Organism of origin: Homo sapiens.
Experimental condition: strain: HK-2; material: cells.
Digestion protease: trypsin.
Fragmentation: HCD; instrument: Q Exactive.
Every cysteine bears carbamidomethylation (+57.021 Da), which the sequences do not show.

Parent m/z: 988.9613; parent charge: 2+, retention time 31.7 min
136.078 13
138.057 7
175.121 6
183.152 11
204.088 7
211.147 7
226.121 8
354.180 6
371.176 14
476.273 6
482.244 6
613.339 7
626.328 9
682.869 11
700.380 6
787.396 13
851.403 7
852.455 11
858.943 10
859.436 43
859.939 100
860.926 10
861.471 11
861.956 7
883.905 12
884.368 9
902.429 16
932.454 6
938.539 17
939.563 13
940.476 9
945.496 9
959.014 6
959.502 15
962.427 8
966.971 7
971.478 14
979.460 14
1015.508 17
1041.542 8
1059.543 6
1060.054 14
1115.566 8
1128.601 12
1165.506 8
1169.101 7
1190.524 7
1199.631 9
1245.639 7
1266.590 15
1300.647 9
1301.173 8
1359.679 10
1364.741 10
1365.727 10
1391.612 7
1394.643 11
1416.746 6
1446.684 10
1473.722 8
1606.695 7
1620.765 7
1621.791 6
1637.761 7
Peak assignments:
* 1015.508 = y9
* 902.429 = y8
* 371.176 = b3
* 787.396 = y7
* 1128.601 = y10
* 183.152 = a2
* 1359.679 = y12
* 1446.684 = y13
* 1199.631 = y11
* 1606.695 = y14
* 613.339 = y5
* 211.147 = b2
* 1190.524 = b10
* 476.273 = y4
Interpretation: PLCCSCALLDSSHSELK 99%
Modified residues: only the fixed ones
Elemental formula: C80H133N23O29S3
Monoisotopic mass: 1975.8802 Da
Error: +14.1 ppm
Matched intensity: 20%
Backbone bonds with an ion: 11 of 16
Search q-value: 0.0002
Protein: Protein PML (PML, P29590)
Position in protein: 210-226
Species: Homo sapiens
Observed mass: 1975.908 Da
Stretches of unproven order: P1-L2, S14-K17